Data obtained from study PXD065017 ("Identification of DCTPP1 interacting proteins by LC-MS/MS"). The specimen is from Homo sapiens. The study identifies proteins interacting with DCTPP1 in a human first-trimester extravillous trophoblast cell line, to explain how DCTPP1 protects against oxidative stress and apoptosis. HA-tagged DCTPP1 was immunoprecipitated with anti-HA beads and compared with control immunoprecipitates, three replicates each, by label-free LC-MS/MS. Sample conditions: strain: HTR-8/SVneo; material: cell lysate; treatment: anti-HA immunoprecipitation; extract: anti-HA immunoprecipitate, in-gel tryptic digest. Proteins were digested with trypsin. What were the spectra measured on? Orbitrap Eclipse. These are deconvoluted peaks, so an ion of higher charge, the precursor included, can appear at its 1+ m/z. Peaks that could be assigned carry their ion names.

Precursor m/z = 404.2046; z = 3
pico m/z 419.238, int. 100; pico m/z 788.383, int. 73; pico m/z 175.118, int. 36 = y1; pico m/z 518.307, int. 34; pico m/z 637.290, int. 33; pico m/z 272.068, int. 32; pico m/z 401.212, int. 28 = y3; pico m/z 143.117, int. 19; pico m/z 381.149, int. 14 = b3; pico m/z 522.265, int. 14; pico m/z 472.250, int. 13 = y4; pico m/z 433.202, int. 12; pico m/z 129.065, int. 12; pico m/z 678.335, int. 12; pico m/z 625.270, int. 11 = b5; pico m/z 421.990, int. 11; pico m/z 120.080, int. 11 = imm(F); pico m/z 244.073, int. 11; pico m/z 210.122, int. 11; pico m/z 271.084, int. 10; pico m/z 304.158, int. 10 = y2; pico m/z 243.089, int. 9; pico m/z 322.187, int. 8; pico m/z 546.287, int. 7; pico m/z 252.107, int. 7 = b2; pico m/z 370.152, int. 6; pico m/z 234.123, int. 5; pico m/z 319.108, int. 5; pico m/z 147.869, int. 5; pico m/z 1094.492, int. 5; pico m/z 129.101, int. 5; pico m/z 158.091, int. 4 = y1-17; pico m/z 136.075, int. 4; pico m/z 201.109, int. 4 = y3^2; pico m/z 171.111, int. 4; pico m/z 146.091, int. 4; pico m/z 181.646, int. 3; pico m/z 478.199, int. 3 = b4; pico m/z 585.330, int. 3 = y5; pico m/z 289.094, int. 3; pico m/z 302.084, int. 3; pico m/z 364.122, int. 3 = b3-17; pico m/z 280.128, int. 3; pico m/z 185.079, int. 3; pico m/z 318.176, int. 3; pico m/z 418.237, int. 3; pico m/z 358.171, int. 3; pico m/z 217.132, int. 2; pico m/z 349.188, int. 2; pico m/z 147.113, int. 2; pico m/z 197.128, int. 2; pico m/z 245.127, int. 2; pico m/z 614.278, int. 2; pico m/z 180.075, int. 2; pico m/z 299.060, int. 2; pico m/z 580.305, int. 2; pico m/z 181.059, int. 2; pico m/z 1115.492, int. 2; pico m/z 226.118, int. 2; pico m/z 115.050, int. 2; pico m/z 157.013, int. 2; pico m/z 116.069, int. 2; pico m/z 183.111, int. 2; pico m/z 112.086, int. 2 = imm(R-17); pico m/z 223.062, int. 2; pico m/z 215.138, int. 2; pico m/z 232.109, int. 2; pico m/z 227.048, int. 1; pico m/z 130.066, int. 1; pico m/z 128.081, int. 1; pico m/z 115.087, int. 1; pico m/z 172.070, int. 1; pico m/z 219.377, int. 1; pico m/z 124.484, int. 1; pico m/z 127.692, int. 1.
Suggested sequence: NHEPFIAPER at M+1
Assignment confidence: confident, 99%
Modified residues: none; Chemical formula: C54H80N16O16; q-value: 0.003; Protein's organism: Homo sapiens; Order not fixed by the main ion series: N1-H2